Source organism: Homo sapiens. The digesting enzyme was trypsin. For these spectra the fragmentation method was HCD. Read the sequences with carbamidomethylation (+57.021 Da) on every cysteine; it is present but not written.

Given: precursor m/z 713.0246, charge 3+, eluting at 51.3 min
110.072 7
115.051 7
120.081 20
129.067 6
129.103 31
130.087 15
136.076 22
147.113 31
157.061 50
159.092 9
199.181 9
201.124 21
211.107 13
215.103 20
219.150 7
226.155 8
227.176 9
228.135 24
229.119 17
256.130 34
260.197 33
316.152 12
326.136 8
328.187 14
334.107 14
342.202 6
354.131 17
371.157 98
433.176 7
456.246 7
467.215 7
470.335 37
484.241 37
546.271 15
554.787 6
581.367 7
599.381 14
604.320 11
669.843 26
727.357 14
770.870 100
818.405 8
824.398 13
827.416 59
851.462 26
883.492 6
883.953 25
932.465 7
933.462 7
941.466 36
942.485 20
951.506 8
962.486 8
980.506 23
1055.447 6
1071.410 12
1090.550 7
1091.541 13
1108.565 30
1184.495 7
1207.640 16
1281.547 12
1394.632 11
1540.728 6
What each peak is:
  147.113 y1 +K
  260.197 y2 +L
  470.335 y4 +PI
  599.381 y5 +E
  851.462 y7 +HD
  980.506 y8 +E
  1108.565 y9 +Q
  554.787 y9²⁺
  1207.640 y10 +V
  604.320 y10²⁺
  669.843 y11²⁺ +M
  727.357 y12²⁺ +D
  1540.728 y13 +S
  770.870 y13²⁺
  827.416 y14²⁺ +L
  883.953 y15²⁺ +L
  941.466 y16²⁺ +D
  157.061 b1 +(+42.01)-N
  256.130 b2 +V
  371.157 b3 +D
  484.241 b4 +L
  129.103 y1-H2O
  130.087 y1-NH3
  581.367 y5-H2O
  962.486 y8-H2O
  1090.550 y9-H2O
  1091.541 y9-NH3
  546.271 y9-NH3²⁺
  818.405 y14-H2O²⁺
  932.465 y16-H2O²⁺
  354.131 b3-NH3
  467.215 b4-NH3
  129.067 a1
  228.135 a2
  456.246 a4
  199.181 internal LL-CO
  201.124 internal LS
  215.103 internal VD
  227.176 internal LL
  229.119 internal DL
  316.152 internal LSD
  328.187 internal VDL
  334.107 internal SDM
  342.202 internal DLL
  433.176 internal SDMV
  110.072 imm(H)
Candidates, best first: {"(+42.01)-NVDLLSDMVQEHDEPILK": "99%"}
Formula: C92H149N23O33S
Matched intensity: 84%
Cleavages seen: 15 of 17
Observed mass: 2136.052 Da
Order not fixed by the main ion series: H12-D13, P15-I16